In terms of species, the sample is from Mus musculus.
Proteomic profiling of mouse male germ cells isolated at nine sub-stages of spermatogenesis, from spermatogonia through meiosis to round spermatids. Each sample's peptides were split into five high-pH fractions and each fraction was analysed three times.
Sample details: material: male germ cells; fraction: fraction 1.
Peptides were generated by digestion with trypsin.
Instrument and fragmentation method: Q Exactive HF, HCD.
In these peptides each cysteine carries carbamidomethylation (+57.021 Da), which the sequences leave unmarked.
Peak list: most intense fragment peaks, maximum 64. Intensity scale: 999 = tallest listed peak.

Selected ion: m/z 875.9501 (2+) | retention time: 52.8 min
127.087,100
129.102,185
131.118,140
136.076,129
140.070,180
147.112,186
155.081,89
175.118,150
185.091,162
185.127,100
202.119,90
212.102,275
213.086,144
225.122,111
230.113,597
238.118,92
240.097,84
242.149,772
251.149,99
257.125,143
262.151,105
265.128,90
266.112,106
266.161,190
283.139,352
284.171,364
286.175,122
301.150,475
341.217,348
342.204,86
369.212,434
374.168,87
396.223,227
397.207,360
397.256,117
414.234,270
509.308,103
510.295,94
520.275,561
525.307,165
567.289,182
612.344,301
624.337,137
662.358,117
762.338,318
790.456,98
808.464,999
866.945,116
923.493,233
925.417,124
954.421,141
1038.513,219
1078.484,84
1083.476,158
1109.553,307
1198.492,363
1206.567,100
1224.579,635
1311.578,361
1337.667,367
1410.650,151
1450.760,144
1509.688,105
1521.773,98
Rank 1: QTALLDADDPVSQLHK
Probability: 0.99
Modifications: none
Molecular formula: C75H123N21O27
Calculated monoisotopic mass: 1749.8897 Da
Share of listed intensity explained: 65%
Backbone bonds with an ion: 13 of 15
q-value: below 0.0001
Protein: Recombining binding protein suppressor of hairless (Rbpj, P31266)
Position in protein: 296-311
Measured neutral mass: 1749.886 Da
Assignments: y1-H2O = 129.102, y1 = 147.112, int. AL = 185.127, a2 = 202.119, b2-H2O = 212.102, b2-NH3 = 213.086, b2 = 230.113, int. QL = 242.149, int. LH = 251.149, y2-H2O = 266.161, b3-H2O = 283.139, y2 = 284.171, int. TAL = 286.175, b3 = 301.150, b4-H2O = 396.223, b4-NH3 = 397.207, y3 = 397.256, b4 = 414.234, b5-H2O = 509.308, b5-NH3 = 510.295, y4 = 525.307, y5 = 612.344, b6-H2O = 624.337, int. PVSQLH = 662.358, y7-H2O = 790.456, y7 = 808.464, precursor-H2O²⁺ = 866.945, y8 = 923.493, b9-H2O = 925.417, y9 = 1038.513, y10 = 1109.553, y11-H2O = 1206.567, y11 = 1224.579, y12 = 1337.667, y13 = 1450.760, y14 = 1521.773